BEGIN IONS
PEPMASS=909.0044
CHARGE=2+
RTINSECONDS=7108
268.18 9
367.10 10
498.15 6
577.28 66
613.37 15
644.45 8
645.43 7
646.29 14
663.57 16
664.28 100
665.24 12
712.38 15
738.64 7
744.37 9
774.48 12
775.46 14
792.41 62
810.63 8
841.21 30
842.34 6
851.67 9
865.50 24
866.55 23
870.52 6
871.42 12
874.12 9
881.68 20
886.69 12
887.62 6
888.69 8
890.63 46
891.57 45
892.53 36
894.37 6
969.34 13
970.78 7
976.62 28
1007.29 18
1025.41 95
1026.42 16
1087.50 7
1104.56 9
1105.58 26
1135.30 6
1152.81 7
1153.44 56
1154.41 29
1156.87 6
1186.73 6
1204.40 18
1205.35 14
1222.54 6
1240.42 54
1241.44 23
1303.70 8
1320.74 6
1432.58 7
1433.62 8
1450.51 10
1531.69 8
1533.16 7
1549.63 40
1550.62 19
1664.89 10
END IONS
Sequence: DGLLDVVEALQSPLVDK(+6.02) (confidence 0.99)
Mods: a heavy SILAC label on K17; Chemical formula: C74[13C]6H135N19O28; Monoisotopic mass: 1815.9925 Da; Precursor mass error: +0.9 ppm; Share of listed intensity explained: 70%; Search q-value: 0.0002; Protein match: Acyl-coenzyme A thioesterase 2, mitochondrial (Acot2, Q9QYR9); Protein positions: 328-344; Species: Mus musculus; Order not fixed by the main ion series: G2-D5, A9-L10, P13-L14
Annotated peaks: 268.18 -> y2; 367.10 -> y3; 577.28 -> y5; 613.37 -> b6; 646.29 -> y6-H2O; 664.28 -> y6; 665.24 -> y6 13C; 712.38 -> b7; 774.48 -> y7-H2O; 792.41 -> y7; 841.21 -> b8; 842.34 -> b8 13C; 851.67 -> y16++; 894.37 -> b9-H2O; 976.62 -> y9; 1007.29 -> b10-H2O; 1025.41 -> b10; 1026.42 -> b10 13C; 1087.50 -> y10-H2O; 1105.58 -> y10; 1135.30 -> b11-H2O; 1153.44 -> b11; 1154.41 -> b11 13C; 1186.73 -> y11-H2O; 1204.40 -> y11; 1205.35 -> y11 13C; 1222.54 -> b12-H2O; 1240.42 -> b12; 1241.44 -> b12 13C; 1303.70 -> y12; 1320.74 -> b13-NH3; 1432.58 -> b14-H2O; 1433.62 -> b14-NH3; 1450.51 -> b14; 1531.69 -> y14 or b15-H2O; 1549.63 -> b15; 1550.62 -> b15 13C; 1664.89 -> b16

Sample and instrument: Sample from Mus musculus. TtT/GF cells SILAC-labelled (light Arg/Lys vs 13C6 Arg/Lys); vehicle (light) mixed with TGFβ or SB431542 (heavy) samples; proteins fractionated into about 24 fractions; LC-MS/MS on LTQ Orbitrap. Experimental condition: strain: TtT/GF; material: cultured cells; silac mix: vehicle (light) and SB431542 TGFβ receptor I inhibitor (heavy); fraction: fraction 1. Enzyme: trypsin. Data were collected on LTQ Orbitrap. Fragments were measured at unit resolution, so match them within 0.5 m/z.